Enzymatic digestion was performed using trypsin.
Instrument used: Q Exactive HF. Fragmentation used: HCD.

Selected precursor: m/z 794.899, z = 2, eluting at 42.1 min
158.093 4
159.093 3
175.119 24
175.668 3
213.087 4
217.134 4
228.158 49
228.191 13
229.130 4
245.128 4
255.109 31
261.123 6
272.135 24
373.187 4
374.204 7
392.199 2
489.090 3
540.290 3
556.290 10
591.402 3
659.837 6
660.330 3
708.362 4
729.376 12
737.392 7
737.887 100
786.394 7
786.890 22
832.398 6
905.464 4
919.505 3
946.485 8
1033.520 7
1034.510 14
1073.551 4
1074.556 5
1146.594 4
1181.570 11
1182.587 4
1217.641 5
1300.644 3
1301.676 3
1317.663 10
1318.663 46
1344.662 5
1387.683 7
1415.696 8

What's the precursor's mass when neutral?
Result 1587.783 Da; calc: (m/z − 1.00728) × 2.

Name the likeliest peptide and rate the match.
DRPFQLFEFYAR
Estimated confidence: 99%

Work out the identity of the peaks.
158.093 y(1)-17, 175.119 y(1), 229.130 y(2)-17, 255.109 b(2)-17, 272.135 b(2), 373.187 int. PFQ, 392.199 y(3)-17, 556.290 y(4), 737.392 y(11)^2, 786.394 p-17^2, 832.398 y(6), 1033.520 b(8), 1073.551 y(8), 1074.556 y(8) isotope, 1300.644 y(10)-17, 1317.663 y(10)

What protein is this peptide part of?
Major allergen Equ c 1 (Q95182), residues 130 to 141; the same sequence is also encoded elsewhere (other genes: 1).

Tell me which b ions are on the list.
b2 and b8.

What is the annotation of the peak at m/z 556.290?
That peak, m/z 556.290, is y(4): the last 4 residues (FYAR), charge 1+.

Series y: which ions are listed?
y1, y4, y6, y8, y10 and y11.